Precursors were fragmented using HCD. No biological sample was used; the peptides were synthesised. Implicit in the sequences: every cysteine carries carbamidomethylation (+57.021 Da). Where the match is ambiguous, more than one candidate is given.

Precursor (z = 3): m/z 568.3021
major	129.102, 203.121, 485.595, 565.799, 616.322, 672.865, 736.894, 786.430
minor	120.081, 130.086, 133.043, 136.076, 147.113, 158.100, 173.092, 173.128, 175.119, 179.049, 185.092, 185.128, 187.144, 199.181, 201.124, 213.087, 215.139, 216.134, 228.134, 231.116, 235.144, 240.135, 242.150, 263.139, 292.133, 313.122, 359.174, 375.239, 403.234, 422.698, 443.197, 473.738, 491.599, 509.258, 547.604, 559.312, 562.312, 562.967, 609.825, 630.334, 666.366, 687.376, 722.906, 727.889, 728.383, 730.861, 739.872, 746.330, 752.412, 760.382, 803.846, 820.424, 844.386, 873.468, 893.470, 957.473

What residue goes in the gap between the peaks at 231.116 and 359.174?
The observed gap, 128.058, agrees with the residue mass of glutamine (Q), 128.059.

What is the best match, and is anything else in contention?
MVQLTLASERSSPQR
Conf.: 99%

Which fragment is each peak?
175.119 y1, 185.092 int. SP, 185.128 int. LA, 187.144 int. LT-CO, 203.121 a2, 215.139 int. LT, 228.134 int. VQ, 231.116 b2, 242.150 int. QL, 359.174 b3, 473.738 y8(2+), 491.599 y13(3+), 509.258 y9(2+), 565.799 y10(2+), 616.322 y11(2+), 672.865 y12(2+), 727.889 y13-H2O(2+), 728.383 y13-NH3(2+), 736.894 y13(2+), 786.430 y14(2+)